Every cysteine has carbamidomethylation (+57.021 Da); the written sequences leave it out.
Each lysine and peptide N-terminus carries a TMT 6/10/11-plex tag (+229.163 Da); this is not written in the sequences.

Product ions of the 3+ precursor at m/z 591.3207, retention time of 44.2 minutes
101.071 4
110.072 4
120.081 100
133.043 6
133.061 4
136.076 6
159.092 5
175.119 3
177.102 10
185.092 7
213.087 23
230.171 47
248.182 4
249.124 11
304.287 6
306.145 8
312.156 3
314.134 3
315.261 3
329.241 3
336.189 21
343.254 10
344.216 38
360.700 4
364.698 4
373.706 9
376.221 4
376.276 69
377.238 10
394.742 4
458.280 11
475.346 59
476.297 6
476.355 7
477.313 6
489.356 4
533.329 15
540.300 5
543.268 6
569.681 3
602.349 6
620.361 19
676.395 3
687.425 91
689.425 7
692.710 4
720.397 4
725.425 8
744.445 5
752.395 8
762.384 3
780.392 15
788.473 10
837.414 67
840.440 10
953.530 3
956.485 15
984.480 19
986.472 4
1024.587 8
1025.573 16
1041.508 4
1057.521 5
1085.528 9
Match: FVGSCGFTPDVK
Confidence: 0.99
PTMs: only the fixed ones
Formula: C75[13C]8H128N16[15N]2O22S
Matched intensity: 74%
Bonds covered: 9 of 11
Taxon: Rattus norvegicus
Ions assigned: 120.081 (immonium F) | 133.043 (immonium C(cam)) | 185.092 (internal PD-CO) | 213.087 (internal PD) | 230.171 (cleaved tag) | 249.124 (internal FT) | 306.145 (internal GFT) | 312.156 (internal PDV) | 314.134 (internal TPD) | 344.216 (y4++) | 376.276 (y1) | 377.238 (b1) | 394.742 (y5++) | 475.346 (y2) | 533.329 (b3) | 602.349 (b4-H2O) | 620.361 (b4) | 687.425 (y4) | 752.395 (a5) | 762.384 (b5-H2O) | 780.392 (b5) | 788.473 (y5) | 837.414 (b6) | 956.485 (a7) | 984.480 (b7) | 1085.528 (b8)

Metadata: The specimen is from Rattus norvegicus. Sample details: material: adenohypophysis; multiplexed conditions: negative control and GnRH (gonadorelin) treated. Digest: trypsin. Fragmentation was carried out by HCD, with Q Exactive HF as the instrument.